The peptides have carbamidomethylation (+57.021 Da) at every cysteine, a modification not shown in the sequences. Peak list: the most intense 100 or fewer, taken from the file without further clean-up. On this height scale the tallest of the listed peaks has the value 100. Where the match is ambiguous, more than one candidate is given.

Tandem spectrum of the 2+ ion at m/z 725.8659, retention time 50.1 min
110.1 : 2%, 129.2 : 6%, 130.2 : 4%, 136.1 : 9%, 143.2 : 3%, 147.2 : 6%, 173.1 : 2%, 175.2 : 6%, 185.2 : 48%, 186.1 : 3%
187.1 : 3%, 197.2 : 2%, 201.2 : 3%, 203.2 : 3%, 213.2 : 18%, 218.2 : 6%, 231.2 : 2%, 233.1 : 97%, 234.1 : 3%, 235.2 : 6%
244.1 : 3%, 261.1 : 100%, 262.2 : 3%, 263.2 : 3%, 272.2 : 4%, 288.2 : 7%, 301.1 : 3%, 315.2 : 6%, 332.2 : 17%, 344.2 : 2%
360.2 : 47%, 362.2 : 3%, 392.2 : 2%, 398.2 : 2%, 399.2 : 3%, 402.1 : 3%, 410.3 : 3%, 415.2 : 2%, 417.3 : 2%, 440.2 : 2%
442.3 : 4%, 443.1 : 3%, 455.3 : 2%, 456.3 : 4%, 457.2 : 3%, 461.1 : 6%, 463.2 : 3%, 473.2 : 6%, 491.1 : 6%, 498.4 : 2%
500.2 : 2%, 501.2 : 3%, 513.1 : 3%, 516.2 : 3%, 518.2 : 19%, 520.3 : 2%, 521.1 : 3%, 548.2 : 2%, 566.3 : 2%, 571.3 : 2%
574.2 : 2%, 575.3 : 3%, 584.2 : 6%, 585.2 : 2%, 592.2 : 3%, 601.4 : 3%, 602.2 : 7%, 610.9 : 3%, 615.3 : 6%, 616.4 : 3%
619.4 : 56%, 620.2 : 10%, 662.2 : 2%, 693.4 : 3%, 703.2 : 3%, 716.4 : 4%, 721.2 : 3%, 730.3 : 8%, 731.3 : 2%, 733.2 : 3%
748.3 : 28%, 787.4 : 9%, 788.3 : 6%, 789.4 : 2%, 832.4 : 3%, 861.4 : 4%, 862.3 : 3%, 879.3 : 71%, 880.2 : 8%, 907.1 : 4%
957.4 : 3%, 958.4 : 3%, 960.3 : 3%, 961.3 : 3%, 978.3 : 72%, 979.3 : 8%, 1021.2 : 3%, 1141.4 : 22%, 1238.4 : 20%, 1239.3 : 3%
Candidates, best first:
- IVPYVMETGENAK (almost certain, 99%)
Modified residues: none
Elemental formula: C64H103N15O21S
Intensity explained: 49%
Bond coverage: 10 of 12
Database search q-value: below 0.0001
Source protein: Putative major capsid protein (SPN3US_0075, G5DEG8)
Location: 222-234
Taxon: Salmonella phage
Observed mass: 1449.717 Da
Assigned peaks:
218.2	y2
332.2	y3
461.1	y4
518.2	y5
619.4	y6
748.3	y7
879.3	y8
978.3	y9
1141.4	y10
1238.4	y11
213.2	b2
473.2	b4
703.2	b6
832.4	b7
500.2	y5-H2O
501.2	y5-NH3
602.2	y6-NH3
730.3	y7-H2O
960.3	y9-H2O
961.3	y9-NH3
455.3	b4-H2O
185.2	a2
136.1	imm(Y)
620.2	y6 isotope
880.2	y8 isotope
979.3	y9 isotope
1239.3	y11 isotope

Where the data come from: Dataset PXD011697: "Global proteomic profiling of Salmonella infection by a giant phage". Species sampled: Salmonella phage SPN3US. Conditions of this sample: material: cells; medium: M9CA medium with glucose. Digestion of the proteins employed trypsin. The instrument used was Orbitrap Fusion Lumos. Low-resolution MS/MS; allow 0.5 m/z on fragment masses.